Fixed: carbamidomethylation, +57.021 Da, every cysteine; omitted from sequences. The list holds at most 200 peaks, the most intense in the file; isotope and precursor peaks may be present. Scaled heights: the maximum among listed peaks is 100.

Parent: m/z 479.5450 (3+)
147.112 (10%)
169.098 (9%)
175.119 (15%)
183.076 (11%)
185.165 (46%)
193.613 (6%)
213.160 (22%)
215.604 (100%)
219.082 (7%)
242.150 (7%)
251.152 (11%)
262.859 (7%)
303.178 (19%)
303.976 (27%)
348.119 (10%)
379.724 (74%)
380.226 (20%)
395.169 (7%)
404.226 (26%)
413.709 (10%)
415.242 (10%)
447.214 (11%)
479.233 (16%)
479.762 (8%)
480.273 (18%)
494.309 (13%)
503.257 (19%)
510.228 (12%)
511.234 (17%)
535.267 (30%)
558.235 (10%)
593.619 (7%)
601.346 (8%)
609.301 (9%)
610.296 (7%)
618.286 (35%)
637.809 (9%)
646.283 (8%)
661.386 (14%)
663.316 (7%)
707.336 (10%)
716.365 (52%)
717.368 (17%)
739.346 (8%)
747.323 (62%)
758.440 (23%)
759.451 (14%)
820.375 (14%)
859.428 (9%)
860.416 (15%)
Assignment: AADHYSEQMTQR [0.90]
Molecular formula: C58H89N19O22S; Theoretical neutral mass: 1435.6150 Da; Error: -1.3 ppm; Share of listed intensity explained: 13%; Cleavages seen: 7 of 11; Measured neutral mass: 1435.613 Da; Order not fixed by the main ion series: A1-H4, S6-E7
Peak labels: 175.119 y1+ | 193.613 y3-H2O++ | 303.178 y2+ | 395.169 b4+ | 404.226 y3+ | 535.267 y4+ | 558.235 b5+ | 663.316 y5+

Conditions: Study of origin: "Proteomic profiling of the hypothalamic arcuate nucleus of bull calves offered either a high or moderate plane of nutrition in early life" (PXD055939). The sample material stems from Bos taurus. Conditions of this sample: material: hypothalamic arcuate nucleus. Digestion: trypsin. The measurements used Q Exactive HF as the mass spectrometer and HCD for fragmentation.